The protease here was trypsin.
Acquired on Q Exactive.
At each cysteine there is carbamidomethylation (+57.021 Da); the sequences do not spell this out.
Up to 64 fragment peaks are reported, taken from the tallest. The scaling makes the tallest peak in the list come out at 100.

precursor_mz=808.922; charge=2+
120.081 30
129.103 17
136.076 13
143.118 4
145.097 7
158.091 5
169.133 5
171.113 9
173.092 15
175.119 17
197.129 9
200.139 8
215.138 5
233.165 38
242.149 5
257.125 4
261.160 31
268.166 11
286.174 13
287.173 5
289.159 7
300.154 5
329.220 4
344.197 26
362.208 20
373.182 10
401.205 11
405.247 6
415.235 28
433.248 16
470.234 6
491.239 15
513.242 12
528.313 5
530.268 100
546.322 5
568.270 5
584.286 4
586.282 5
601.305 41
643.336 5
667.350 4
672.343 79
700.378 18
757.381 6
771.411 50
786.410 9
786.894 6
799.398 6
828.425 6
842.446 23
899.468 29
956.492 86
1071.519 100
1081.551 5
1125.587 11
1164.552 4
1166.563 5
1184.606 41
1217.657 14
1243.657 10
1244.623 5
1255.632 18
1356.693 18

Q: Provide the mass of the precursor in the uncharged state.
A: The m/z less the proton mass (1.00728), all multiplied by 2, is 1615.829 Da.

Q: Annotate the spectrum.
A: y6 at 530.268, y13 at 1071.519, y12 at 956.492, y8 at 672.343, y9 at 771.411, y7 at 601.305, y14 at 1184.606, a2 at 233.165, b2 at 261.160, imm. F at 120.081, y11 at 899.468, b4-H2O at 415.235, b3-H2O at 344.197, y10 at 842.446, b3 at 362.208, y15 at 1255.632, y16 at 1356.693, y1 at 175.119, b4 at 433.248, internal TA at 173.092, internal LTA at 286.174, y6-NH3 at 513.242, internal TALD at 401.205, internal LTA-H2O at 268.166, internal AV at 171.113, internal LT-H2O at 197.129, y3 at 289.159, internal TA-CO at 145.097, y12-NH3++ at 470.234, a4 at 405.247, b9-H2O at 828.425, internal AVA at 242.149, y1-NH3 at 158.091, internal LT at 215.138, internal ALD at 300.154, internal AV-CO at 143.118

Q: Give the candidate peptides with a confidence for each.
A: FLTALDGGAVAAPGSGGR
Estimated probability: 0.99

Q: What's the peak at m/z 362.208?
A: m/z: 362.208 | Ion: b3 | Description: the first 3 residues (FLT), charge 1+